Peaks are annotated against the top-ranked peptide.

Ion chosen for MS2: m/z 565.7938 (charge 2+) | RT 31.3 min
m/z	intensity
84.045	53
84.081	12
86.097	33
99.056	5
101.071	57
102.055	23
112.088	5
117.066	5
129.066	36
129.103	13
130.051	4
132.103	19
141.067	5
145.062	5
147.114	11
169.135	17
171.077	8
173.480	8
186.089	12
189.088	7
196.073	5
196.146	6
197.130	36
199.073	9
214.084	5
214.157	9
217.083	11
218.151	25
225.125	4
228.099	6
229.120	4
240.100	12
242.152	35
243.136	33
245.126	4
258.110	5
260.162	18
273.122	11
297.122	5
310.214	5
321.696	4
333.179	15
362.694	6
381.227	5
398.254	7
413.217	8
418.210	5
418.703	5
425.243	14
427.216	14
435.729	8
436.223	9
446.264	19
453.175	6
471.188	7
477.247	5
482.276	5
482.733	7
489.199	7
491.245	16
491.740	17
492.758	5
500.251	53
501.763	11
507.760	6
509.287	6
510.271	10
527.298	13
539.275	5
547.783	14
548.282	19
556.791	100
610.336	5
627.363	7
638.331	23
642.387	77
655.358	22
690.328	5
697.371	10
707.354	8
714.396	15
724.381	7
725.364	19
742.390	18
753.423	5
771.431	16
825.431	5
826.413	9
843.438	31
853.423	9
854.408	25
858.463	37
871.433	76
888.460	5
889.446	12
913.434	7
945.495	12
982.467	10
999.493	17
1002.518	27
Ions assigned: y1 132.10; y2 260.16; y7 889.45; y8²⁺ 501.76; b2 242.15; b3 398.25; b4 527.30; b5 655.36; b6 742.39; b7 871.43; b7²⁺ 436.22; b8 999.49; b8²⁺ 500.25; y2-NH3 243.14; y8-H2O²⁺ 492.76; b2-NH3 225.13; b3-NH3 381.23; b4-H2O 509.29; b4-NH3 510.27; b5-NH3 638.33; b6-H2O 724.38; b6-NH3 725.36; b6-H2O²⁺ 362.69; b7-H2O 853.42; b7-NH3 854.41; b7-H2O²⁺ 427.22; b8-NH3 982.47; b8-H2O²⁺ 491.25; b8-NH3²⁺ 491.74; a1 101.07; a2 214.16; a5 627.36; a6 714.40; a7 843.44; precursor-H2O²⁺ 556.79; int SE-CO 189.09; int SE-H2O 199.07; int SE 217.08; int EQ-H2O 240.10; int EQ 258.11; imm(E-H2O) 84.05; imm(L/I) 86.10; imm(E) 102.06; imm(R-NH3) 112.09
Ranked matches:
#1 QLREQSEQL (confidence 99%)
Formula: C46H79N15O18
Cleavages seen: 8 of 8
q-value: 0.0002
Protein's organism: Homo sapiens
Measured neutral mass: 1129.573 Da
Order taken from the database: none

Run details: Organism(s): Homo sapiens. The workflow contained no protease digestion step. Fragmentation: HCD; instrument: Orbitrap Fusion.